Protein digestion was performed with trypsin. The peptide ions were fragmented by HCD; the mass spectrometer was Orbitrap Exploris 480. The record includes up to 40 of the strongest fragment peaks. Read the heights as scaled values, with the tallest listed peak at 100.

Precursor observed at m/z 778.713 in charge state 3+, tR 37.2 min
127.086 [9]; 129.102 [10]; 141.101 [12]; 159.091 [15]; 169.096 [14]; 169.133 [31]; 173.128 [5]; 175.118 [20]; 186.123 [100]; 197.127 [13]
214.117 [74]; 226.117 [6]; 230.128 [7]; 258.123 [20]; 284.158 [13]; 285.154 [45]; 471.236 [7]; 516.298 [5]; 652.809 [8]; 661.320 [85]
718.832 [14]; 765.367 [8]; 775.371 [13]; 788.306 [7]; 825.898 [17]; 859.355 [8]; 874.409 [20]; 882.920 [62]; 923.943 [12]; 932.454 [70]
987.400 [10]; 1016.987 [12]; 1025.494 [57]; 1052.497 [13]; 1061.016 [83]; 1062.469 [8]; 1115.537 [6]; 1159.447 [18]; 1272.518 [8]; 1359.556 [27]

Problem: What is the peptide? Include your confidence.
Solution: NVAWVNTIDYNYVHEANRR - confident, 99%

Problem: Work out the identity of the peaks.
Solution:
Imm-W	159.091
y1	175.118
a2	186.123
b2	214.117
int AW-CO	230.128
int AW	258.123
b3	285.154
b4	471.236
y4	516.298
y10-NH3++	652.809
y10++	661.320
y11++	718.832
y6-NH3	765.367
y12++	775.371
y13++	825.898
y14-NH3++	874.409
y14++	882.920
y15-NH3++	923.943
y15++	932.454
y16-NH3++	1016.987
y16++	1025.494
y17-NH3++	1052.497
y17++	1061.016

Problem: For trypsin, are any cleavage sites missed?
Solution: 1 missed, following R18.

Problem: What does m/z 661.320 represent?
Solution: What appears at m/z 661.320 is y10++, namely the last 10 residues (YNYVHEANRR), charge 2+.

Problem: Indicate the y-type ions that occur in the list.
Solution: y1, y4, y10, y11, y12, y13, y14, y15, y16 and y17.